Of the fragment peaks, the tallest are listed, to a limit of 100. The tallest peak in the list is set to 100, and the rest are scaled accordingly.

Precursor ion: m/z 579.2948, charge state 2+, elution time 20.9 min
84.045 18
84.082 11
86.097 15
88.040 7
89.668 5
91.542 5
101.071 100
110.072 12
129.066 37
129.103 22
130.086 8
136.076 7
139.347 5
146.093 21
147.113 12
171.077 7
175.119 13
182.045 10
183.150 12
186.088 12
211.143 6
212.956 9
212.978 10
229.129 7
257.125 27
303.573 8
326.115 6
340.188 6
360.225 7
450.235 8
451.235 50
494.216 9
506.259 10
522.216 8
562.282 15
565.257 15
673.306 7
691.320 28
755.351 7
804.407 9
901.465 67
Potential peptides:
1) AGQPLESDNVK | 99%
Molecular formula: C48H80N14O19 | Theoretical neutral mass: 1156.5724 Da | Intensity explained: 75% | Backbone bonds with an ion: 7 of 10 | Protein: TBC1 domain family member 24 (TBC1D24, Q29RJ2) | Position in protein: 256-266 | Organism: Bos taurus | Precursor neutral mass: 1156.575 Da | Order taken from the database: A1-G2, S7-D8, N9-V10
Explained peaks: 84.045 imm. E-H2O; 84.082 imm. K-NH3; 86.097 imm. L/I; 88.040 imm. D; 101.071 a2; 129.066 b2; 129.103 y1-H2O; 130.086 y1-NH3; 147.113 y1; 183.150 internal PL-CO; 186.088 internal GQ; 211.143 internal PL; 229.129 a3; 257.125 b3; 340.188 internal PLE; 360.225 y3; 450.235 b5-NH3; 451.235 y8^2+; 506.259 y9-H2O^2+; 562.282 y5; 691.320 y6; 804.407 y7; 901.465 y8

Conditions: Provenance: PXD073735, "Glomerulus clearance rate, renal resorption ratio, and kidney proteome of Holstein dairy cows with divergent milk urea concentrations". Organism(s): Bos taurus. Experimental condition: strain: German Holstein; material: kidney cortex and medulla; medium: total mixed ration, 15% crude protein. Protease: trypsin. The instrument in this experiment was Q Exactive HF.